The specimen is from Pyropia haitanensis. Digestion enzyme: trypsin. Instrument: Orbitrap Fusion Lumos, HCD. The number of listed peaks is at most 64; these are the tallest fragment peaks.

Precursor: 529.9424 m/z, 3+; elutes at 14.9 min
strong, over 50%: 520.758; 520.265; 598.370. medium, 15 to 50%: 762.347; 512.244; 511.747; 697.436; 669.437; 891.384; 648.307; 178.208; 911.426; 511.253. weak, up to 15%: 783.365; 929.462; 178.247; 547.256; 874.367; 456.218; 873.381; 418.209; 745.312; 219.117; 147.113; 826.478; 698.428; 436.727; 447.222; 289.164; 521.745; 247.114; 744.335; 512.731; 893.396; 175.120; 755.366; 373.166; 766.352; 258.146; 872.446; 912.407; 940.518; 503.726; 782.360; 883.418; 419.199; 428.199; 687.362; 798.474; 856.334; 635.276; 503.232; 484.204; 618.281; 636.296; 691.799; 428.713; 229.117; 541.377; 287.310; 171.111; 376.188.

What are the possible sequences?
RLASIGVENTEENR
Confidence in the match: confident, 99%

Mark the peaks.
175.120: y1, 258.146: SIG internal, 289.164: y2, 373.166: y6-NH3++, 418.209: y3, 547.256: y4, 598.370: b6, 648.307: y5, 697.436: b7, 744.335: y6-H2O, 745.312: y6-NH3, 762.347: y6, 826.478: b8, 873.381: y7-H2O, 874.367: y7-NH3, 891.384: y7, 940.518: b9

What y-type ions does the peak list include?
y1, y2, y3, y4, y5, y6 and y7.

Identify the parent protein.
Uncharacterized protein (I4F81_004202, A0ACC3BV45, Pyropia yezoensis), residues 93 to 106 (not unique: other genes encoding it, 1).